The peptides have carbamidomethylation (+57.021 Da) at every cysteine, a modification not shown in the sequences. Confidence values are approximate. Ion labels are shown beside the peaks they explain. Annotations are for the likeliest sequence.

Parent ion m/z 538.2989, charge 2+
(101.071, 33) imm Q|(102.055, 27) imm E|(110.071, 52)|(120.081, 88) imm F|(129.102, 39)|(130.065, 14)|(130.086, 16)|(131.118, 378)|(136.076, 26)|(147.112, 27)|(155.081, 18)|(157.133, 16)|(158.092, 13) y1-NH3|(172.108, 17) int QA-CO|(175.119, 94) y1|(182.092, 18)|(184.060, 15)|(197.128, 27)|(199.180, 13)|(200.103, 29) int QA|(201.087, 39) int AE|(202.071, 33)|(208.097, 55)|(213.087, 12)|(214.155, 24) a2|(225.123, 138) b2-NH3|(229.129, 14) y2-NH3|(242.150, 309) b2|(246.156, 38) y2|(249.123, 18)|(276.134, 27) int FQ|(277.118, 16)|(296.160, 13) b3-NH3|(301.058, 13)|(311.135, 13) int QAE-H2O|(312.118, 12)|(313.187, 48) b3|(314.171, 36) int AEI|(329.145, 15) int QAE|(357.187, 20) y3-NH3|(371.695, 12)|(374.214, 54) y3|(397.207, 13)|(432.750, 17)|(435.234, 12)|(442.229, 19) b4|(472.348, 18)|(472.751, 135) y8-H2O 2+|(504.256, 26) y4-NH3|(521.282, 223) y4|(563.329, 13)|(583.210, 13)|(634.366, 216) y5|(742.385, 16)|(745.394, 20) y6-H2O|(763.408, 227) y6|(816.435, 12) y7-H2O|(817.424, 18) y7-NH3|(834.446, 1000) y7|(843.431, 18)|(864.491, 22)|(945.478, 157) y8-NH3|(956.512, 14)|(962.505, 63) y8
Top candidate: LQAEIFQAR, 99%
Mods: none
Elemental formula: C48H78N14O14
Calculated mass: 1074.5822 Da
Matched intensity: 76%
Bonds covered: 8 of 8
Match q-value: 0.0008
Protein match: Apolipoprotein E (Apoe, P08226)
Position in protein: 262-270
Species: Mus musculus
Neutral mass: 1074.583 Da
Residues whose order the peaks leave open: none

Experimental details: Sample source (organism): Mus musculus. Digested with trypsin. These are HCD spectra.